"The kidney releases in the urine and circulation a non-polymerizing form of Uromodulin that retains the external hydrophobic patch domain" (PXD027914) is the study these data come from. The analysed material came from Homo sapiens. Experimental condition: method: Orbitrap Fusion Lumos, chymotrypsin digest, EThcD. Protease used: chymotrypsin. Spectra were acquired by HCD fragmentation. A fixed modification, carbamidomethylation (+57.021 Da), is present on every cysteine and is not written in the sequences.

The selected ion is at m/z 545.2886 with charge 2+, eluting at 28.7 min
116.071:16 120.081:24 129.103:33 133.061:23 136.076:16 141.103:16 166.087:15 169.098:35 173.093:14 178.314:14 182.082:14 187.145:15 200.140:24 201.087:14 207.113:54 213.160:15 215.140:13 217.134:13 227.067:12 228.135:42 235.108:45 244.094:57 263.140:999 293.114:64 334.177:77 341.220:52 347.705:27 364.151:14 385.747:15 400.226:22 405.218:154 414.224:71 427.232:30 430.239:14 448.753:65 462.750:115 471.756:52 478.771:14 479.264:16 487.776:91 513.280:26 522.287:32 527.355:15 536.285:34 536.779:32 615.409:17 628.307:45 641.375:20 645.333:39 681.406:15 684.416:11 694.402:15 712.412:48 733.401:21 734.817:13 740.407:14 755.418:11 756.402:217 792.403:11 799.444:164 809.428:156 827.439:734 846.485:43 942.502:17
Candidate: DQLRDKAPF, probability 0.99
PTMs: none; Molecular formula: C48H76N14O15; Theoretical neutral mass: 1088.5615 Da; Precursor error: +1.1 ppm; Explained intensity: 77%; Backbone bonds with an ion: 8 of 8; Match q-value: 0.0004; Source protein: Mannosyl-oligosaccharide 1,2-alpha-mannosidase IA (MAN1A1, P33908); Organism: Homo sapiens
Peak labels:
116.071 16 ?
120.081 24 immonium F
129.103 33 ?
133.061 23 ?
136.076 16 ?
141.103 16 int. AP-CO
166.087 15 y1
169.098 35 int. AP
173.093 14 ?
178.314 14 ?
182.082 14 ?
187.145 15 ?
200.140 24 int. KA
201.087 14 ?
207.113 54 ?
213.160 15 ?
215.140 13 ?
217.134 13 ?
227.067 12 b2-NH3
228.135 42 ?
235.108 45 ?
244.094 57 b2
263.140 999 y2
293.114 64 ?
334.177 77 y3
341.220 52 ?
347.705 27 ?
364.151 14 ?
385.747 15 ?
400.226 22 ?
405.218 154 b7-H2O^2+
414.224 71 b7^2+
427.232 30 ?
430.239 14 ?
448.753 65 ?
462.750 115 b8^2+
471.756 52 ?
478.771 14 y8-H2O^2+
479.264 16 y8-NH3^2+
487.776 91 y8^2+
513.280 26 b4
522.287 32 ?
527.355 15 ?
536.285 34 prec-H2O^2+
536.779 32 prec-NH3^2+
615.409 17 ?
628.307 45 b5
641.375 20 ?
645.333 39 ?
681.406 15 ?
684.416 11 ?
694.402 15 ?
712.412 48 ?
733.401 21 y6
734.817 13 ?
740.407 14 ?
755.418 11 ?
756.402 217 b6
792.403 11 ?
799.444 164 a7
809.428 156 b7-H2O
827.439 734 b7
846.485 43 y7
942.502 17 ?